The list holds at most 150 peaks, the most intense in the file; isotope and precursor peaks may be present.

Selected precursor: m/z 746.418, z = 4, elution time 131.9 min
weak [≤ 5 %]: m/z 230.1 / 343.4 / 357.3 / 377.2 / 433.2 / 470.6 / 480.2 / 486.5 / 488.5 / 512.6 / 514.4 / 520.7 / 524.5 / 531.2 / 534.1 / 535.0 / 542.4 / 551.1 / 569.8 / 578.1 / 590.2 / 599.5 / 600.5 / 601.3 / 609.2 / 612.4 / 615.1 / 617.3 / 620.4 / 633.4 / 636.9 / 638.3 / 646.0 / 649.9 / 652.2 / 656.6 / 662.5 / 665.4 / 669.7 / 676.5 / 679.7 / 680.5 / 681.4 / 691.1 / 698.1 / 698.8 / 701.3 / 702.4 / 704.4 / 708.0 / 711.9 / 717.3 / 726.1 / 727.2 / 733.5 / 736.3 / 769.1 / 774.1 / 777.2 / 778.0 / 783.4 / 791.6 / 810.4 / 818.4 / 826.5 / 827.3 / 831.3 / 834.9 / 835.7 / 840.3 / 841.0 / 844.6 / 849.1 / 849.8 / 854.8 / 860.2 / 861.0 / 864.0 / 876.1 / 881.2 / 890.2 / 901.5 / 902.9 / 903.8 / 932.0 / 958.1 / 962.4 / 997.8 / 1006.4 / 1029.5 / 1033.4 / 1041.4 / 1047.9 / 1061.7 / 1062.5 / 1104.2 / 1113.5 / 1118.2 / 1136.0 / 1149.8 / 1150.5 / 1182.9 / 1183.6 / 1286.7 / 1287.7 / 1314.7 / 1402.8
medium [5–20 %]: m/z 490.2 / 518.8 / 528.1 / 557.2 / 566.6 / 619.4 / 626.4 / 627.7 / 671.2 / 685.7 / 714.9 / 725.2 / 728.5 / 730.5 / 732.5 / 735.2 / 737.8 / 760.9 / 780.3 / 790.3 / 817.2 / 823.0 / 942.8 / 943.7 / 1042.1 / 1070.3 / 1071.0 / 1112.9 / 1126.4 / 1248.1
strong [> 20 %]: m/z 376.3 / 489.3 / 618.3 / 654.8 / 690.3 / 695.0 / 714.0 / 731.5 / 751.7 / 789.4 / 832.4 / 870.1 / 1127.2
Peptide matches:
  (+229.16)-IVS(+27.99)RPEELREDDVGTGAGLLEIK(+229.16) | medium, 75%
Neutral mass: 2981.643 Da
Identified fragments: 376.3 [y1 +K(+229.16)], 489.3 [y2 +I], 618.3 [y3 +E], 731.5 [y4 +L], 844.6 [y5 +L], 1286.7 [y11], 701.3 [y12++ +D], 958.1 [y16++], 810.4 [b5], 528.1 [b11+++], 566.6 [b12+++ +D], 695.0 [b17+++], 1070.3 [b18++ +G], 714.0 [b18+++], 789.4 [b20+++ +LL], 1248.1 [b21++ +E], 832.4 [b21+++], 870.1 [b22+++ +I], 377.2 [y1 iso1], 490.2 [y2 iso1], 619.4 [y3 iso1], 732.5 [y4 iso1], 1287.7 [y11 iso1]

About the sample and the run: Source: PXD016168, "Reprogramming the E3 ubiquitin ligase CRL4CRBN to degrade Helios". organism=Homo sapiens. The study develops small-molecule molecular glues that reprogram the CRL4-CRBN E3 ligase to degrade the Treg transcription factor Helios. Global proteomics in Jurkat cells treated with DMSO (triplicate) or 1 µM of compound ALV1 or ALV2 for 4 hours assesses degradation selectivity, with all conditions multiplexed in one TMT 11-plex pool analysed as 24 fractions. Sample conditions: run type: fraction series; strain: Jurkat; material: cells; health: T-cell acute lymphoblastic leukemia cell line; time: 4 hours; tmt channels: vehicle (DMSO) x3, ALV1 1 µM, ALV2 1 µM; fraction: 6. Enzyme used for proteolysis: trypsin. MS2 spectra: CID, acquired on Orbitrap Fusion Lumos. Expect fragment mass errors of up to 0.5 m/z.